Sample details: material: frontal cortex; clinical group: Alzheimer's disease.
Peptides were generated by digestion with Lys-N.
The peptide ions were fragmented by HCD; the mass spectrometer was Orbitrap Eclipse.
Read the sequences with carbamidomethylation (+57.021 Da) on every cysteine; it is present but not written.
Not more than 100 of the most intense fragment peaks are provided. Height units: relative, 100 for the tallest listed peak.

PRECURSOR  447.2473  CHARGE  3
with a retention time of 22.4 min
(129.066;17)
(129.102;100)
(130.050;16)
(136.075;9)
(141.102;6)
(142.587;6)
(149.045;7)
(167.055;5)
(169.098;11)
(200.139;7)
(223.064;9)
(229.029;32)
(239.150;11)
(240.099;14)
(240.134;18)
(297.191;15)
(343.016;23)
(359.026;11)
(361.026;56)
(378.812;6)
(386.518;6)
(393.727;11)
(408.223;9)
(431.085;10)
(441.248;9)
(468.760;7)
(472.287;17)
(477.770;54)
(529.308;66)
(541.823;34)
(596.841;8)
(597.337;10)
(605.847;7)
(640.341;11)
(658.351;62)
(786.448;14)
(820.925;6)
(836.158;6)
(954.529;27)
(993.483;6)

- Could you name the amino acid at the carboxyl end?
  Serine, symbol S.

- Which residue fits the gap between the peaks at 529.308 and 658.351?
  For a gap of 129.043, the match is glutamate (E), with residue mass 129.043.

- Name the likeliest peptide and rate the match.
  {"[+42.0106]-SQKPAKEGPRLS": "99%"}

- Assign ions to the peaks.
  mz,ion
130.050,b1
141.102,internal PA-CO
169.098,internal PA
200.139,internal AK
240.099,b2-H2O
297.191,internal KPA
393.727,y7^2
441.248,prec-H2O^3
468.760,y9-H2O^2
472.287,y4
477.770,y9^2
529.308,y5
541.823,y10^2
596.841,y11-H2O^2
597.337,y11-NH3^2
605.847,y11^2
640.341,y6-H2O
658.351,y6
786.448,y7
954.529,y9

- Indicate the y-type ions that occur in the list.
  y4, y5, y6, y7, y9, y10 and y11.

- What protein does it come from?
  Myelin-associated oligodendrocyte basic protein (MOBP, Q13875), residues 2 to 13.